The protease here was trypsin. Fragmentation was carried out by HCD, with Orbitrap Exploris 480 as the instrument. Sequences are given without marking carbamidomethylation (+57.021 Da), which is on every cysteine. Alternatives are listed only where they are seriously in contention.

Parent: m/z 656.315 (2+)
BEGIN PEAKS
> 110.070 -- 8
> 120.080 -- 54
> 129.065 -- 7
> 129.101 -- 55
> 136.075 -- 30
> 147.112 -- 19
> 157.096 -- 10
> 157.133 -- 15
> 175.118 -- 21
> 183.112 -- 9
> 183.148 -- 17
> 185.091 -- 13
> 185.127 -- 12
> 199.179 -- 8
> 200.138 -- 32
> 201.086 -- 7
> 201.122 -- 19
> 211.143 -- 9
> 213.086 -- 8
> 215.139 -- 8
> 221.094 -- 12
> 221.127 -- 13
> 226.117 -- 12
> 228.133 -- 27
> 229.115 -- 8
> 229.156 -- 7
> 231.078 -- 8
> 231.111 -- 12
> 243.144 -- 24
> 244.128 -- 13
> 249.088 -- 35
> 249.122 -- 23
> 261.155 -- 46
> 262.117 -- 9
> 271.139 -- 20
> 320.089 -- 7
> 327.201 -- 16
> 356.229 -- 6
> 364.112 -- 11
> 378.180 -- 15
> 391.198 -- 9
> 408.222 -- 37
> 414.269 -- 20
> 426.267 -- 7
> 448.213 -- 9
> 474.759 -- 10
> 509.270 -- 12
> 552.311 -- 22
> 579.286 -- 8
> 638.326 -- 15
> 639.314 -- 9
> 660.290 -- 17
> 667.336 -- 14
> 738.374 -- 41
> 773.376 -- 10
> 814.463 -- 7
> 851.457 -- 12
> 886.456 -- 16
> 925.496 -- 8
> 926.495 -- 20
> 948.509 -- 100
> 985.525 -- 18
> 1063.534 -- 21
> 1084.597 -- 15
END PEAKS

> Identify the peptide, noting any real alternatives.
M(+15.99)TDPIADYLTR
Confidence: 0.99
Also possible: none in contention

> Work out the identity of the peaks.
136.075: Y immonium | 175.118: y1 | 185.091: b2-64 | 221.094: a2 | 231.078: b2-18 | 249.088: b2 | 364.112: b3 | 474.759: y8^2 | 552.311: y4 | 667.336: y5 | 738.374: y6 | 851.457: y7 | 948.509: y8 | 1063.534: y9

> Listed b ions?
b2 and b3.

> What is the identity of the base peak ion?
That's y8 at m/z 948.509, in other words the last 8 residues (PIADYLTR), charge 1+.

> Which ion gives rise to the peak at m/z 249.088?
m/z 249.088 = b2; the first 2 residues (MT), charge 1+.